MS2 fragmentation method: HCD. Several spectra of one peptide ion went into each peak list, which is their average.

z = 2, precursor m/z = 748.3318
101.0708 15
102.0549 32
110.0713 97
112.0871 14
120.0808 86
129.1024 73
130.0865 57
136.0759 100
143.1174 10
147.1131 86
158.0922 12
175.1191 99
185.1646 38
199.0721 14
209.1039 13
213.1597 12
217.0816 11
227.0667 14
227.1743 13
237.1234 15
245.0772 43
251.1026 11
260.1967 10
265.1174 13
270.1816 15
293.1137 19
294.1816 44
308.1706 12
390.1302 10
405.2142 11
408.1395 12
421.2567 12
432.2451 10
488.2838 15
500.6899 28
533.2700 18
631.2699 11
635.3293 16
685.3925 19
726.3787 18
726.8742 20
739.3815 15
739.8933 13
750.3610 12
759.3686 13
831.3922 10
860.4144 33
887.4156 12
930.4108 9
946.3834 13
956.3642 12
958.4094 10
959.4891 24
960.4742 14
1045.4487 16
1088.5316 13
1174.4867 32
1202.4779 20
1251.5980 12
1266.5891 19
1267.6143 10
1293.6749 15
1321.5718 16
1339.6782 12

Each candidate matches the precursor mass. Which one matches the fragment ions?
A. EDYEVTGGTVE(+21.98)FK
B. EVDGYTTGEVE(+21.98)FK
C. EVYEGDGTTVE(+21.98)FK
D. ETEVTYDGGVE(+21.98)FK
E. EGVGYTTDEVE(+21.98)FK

A; EDYEVTGGTVE(+21.98)FK.

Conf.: secure, 99%
Interpreted peaks: 102.05 a1; 120.08 Imm-F; 129.10 y1-H2O; 130.09 y1-NH3; 136.08 Imm-Y; 147.11 y1; 217.08 a2; 227.07 b2-H2O; 245.08 b2; 294.18 y2; 390.13 b3-H2O; 408.14 b3; 759.37 y7; 860.41 y8; 959.49 y9; 1088.53 y10; 1174.49 a11; 1202.48 b11; 1251.60 y11